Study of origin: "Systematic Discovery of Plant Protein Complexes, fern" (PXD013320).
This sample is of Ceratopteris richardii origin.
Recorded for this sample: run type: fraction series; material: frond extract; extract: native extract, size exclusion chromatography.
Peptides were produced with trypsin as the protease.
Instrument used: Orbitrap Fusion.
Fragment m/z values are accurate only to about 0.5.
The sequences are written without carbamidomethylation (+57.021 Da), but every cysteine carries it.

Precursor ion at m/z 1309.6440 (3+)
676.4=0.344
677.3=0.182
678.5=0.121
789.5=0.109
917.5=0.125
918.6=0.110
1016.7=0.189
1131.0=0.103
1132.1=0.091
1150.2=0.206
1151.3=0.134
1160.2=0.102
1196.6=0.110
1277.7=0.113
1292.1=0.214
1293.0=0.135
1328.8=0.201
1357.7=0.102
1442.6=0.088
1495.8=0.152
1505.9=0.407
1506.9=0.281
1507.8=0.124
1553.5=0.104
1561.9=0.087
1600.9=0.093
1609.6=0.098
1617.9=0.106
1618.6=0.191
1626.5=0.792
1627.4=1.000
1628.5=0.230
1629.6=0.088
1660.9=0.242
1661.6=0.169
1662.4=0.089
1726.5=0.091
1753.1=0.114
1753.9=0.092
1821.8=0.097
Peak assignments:
676.4: y6+
789.5: y7+
917.5: y8+
1016.7: y9+
1328.8: y12+
1442.6: y13+
1150.2: b21++
1505.9: b28++
1626.5: b30++
1753.1: b33++
1277.7: b12-H2O+
677.3: y6+ isotope
ID: MGGTTQYTVNNQMVNATLM(ox)NIADNPTNVQLPGVYIK
Match probability: 25%
Also possible: MGGTTQYTVNNQM(ox)VNATLMNIADNPTNVQLPGVYIK (20%); M(ox)GGTTQYTVNNQMVNATLMNIADNPTNVQLPGVYIK (15%)